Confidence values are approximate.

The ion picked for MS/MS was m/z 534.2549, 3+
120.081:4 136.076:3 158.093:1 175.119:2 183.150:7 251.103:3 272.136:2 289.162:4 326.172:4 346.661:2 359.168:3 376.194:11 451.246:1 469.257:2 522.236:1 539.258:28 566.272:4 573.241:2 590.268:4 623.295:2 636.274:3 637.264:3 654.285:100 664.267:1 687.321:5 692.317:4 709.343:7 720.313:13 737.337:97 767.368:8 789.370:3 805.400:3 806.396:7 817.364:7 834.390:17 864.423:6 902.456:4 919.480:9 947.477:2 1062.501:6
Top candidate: FFRN[Deamidated]GNPIDYSGGR (prob. 99%)
Theoretical neutral mass: 1599.7430 Da | Mass error: -0.1 ppm | Matched intensity: 91% | Bond coverage: 10 of 13 | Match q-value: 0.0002 | Residues the ladder does not order: F1-R3
Peaks accounted for: y6+ = 654.285, b6+ = 737.337, y5+ = 539.258, b7+ = 834.390, b6-NH3+ = 720.313, y4+ = 376.194, a8+ = 919.480, y7+ = 767.368, a7+ = 806.396, b7-NH3+ = 817.364, a6+ = 709.343, b9+ = 1062.501, y8+ = 864.423, int PID = 326.172, b4+ = 566.272, y3+ = 289.162, immonium F = 120.081, y6-H2O+ = 636.274, y6-NH3+ = 637.264, immonium Y = 136.076, y4-NH3+ = 359.168, int YS = 251.103, b5+ = 623.295, y3-NH3+ = 272.136, y1+ = 175.119, b8+ = 947.477, y1-NH3+ = 158.093, y5-NH3+ = 522.236, b3+ = 451.246

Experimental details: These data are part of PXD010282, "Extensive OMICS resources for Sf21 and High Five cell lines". Species listed for the study: Spodoptera frugiperda and Trichoplusia ni. Conditions of this sample: strain: High Five; material: cells; extract: tryptic peptides, high pH reversed-phase prefractionated; method: MaxQuant Andromeda peak list, HCD FTMS. For digestion, trypsin was used. The peak lists were processed by MaxQuant, which moves fragments of known charge to their 1+ m/z.